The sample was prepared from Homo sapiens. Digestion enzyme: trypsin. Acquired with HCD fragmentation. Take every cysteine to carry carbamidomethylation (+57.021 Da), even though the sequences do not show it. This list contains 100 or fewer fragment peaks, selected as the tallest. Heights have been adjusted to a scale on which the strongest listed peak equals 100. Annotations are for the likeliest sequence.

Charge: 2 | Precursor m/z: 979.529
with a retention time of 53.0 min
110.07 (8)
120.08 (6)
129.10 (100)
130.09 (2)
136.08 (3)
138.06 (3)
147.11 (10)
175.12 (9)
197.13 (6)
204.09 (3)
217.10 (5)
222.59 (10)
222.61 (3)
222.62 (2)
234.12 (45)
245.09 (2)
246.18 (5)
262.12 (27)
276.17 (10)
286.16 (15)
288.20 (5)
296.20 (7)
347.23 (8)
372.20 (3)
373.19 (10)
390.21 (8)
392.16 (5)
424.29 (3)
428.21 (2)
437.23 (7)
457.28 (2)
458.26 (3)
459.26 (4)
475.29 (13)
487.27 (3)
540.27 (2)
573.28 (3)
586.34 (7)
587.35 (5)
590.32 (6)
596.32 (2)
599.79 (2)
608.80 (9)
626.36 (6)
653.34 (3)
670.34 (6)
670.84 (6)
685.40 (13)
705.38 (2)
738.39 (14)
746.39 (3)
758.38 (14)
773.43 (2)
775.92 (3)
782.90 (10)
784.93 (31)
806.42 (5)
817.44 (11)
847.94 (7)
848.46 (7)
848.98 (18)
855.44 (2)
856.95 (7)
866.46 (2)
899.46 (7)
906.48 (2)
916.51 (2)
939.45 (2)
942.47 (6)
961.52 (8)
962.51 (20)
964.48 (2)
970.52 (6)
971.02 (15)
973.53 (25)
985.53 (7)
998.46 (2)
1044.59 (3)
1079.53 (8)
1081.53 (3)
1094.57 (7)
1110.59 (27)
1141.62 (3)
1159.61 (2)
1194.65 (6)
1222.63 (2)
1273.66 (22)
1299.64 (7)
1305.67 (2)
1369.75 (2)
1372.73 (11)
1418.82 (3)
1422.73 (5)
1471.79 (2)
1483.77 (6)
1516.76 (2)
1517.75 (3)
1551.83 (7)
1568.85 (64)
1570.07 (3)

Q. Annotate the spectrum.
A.
y(1)+ +K 147.11
y(2)+ +V 246.18
y(3)+ +T 347.23
y(4)+ +Q 475.29
y(5)+ +D 590.32
y(7)+ +NL 817.44
y(8)+ +V 916.51
y(9)+ +G 973.53
y(10)+ +H 1110.59
y(11)+ +Y 1273.66
y(12)+ +V 1372.73
y(13)+ +V 1471.79
y(14)+ +P 1568.85
y(14)++ 784.93
y(15)++ +K 848.98
b(2)+ +NF 262.12
b(3)+ +K 390.21
b(4)+ +P 487.27
b(5)+ +V 586.34
b(6)+ +V 685.40
b(8)+ +YH 985.53
b(10)+ +GV 1141.62
b(13)+ +NLD 1483.77
b(14)++ +Q 806.42
b(15)++ +T 856.95
b(16)++ +V 906.48
y(1)-H2O+ 129.10
y(1)-NH3+ 130.09
y(4)-H2O+ 457.28
y(4)-NH3+ 458.26
y(5)-NH3+ 573.28
y(14)-NH3+ 1551.83
y(14)-H2O++ 775.92
b(2)-NH3+ 245.09
b(3)-H2O+ 372.20
b(3)-NH3+ 373.19
b(15)-H2O++ 847.94
a(2)+ 234.12
parent-H2O++ 970.52
parent-NH3++ 971.02
int. PV 197.13
int. FK 276.17
int. PVV 296.20
int. KPVV 424.29
int. PVVYH 596.32
int. PVVYHG 653.34
Imm-H 110.07
Imm-F 120.08
Imm-Y 136.08

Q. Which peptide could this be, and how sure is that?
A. NFKPVVYHGVNLDQTVK (99%)

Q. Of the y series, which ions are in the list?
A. y1, y2, y3, y4, y5, y7, y8, y9, y10, y11, y12, y13, y14 and y15.

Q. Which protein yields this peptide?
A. UPF0538 protein C2orf76 (C2orf76, Q3KRA6), residues 20 to 36.

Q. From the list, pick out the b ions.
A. b2, b3, b4, b5, b6, b8, b10, b13, b14, b15 and b16.

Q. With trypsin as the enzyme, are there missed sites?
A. It has none.